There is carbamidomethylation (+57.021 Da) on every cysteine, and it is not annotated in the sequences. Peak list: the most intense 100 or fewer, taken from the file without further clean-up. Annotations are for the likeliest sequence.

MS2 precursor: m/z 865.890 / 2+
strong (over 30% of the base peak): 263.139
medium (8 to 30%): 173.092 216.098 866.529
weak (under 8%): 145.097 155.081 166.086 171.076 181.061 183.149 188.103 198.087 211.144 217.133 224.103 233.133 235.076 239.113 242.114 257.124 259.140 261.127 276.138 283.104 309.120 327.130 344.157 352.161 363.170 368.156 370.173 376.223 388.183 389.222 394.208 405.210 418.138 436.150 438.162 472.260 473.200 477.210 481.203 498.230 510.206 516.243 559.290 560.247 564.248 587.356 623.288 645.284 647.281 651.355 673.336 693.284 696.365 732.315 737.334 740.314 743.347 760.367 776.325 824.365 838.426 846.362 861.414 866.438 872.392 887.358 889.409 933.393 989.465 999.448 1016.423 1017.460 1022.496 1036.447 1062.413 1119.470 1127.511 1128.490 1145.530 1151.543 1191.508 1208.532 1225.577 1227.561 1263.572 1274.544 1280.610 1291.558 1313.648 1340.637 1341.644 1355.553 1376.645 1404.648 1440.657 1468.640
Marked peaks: 145.10: a2 | 155.08: b2-H2O | 166.09: y1 | 173.09: b2 | 183.15: int LP-CO | 188.10: int SQ-CO | 198.09: int SQ-H2O | 211.14: int LP | 216.10: int SQ | 233.13: int M(ox)L-CO | 235.08: int SM(ox) | 242.11: b3-H2O | 257.12: int QQ | 261.13: int M(ox)L | 263.14: y2 | 276.14: int M(ox)K | 344.16: int SQQ | 363.17: int SM(ox)K | 370.17: b4-H2O | 376.22: y3 | 388.18: b4 | 389.22: int KM(ox)L | 436.15: int SNSM(ox) | 473.20: int SQQE | 477.21: int NSM(ox)K | 498.23: b5-H2O | 510.21: int SM(ox)KM(ox) | 516.24: b5 | 587.36: y5-CH4SO | 645.28: b6 | 651.36: y5 | 732.32: b7 | 846.36: b8 | 933.39: b9 | 1016.42: b10-CH4SO | 1022.50: y9-CH4SO | 1062.41: b10-H2O | 1151.54: y10-CH4SO | 1208.53: b11 | 1291.56: b12-CH4SO | 1355.55: b12 | 1404.65: b13-CH4SO | 1468.64: b13
Interpretation: ATSQQESNSM(ox)KM(ox)LPF
Confidence: almost certain
Not ruled out: none close
Molecular formula: C71H115N19O27S2 | Bonds covered: 12 of 14 | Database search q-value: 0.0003 | Measured neutral mass: 1729.765 Da | Order not fixed by the main ion series: A1-T2, S3-Q4

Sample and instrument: This sample is of Caenorhabditis elegans origin. Sample conditions: strain: syp-4::ha(ie29); gfp::cosa-1(meIs8); genotype: HA-tagged SYP-4, GFP-tagged COSA-1; material: meiotic nuclei from germline; time: young adult (48 hours after L1); medium: peptone-enriched nematode growth medium with E. coli OP50; treatment: bait: anti-HA antibody (SYP-4::HA); extract: anti-HA immunoprecipitation, in-gel digestion. The protein sample was treated with chymotrypsin for digestion.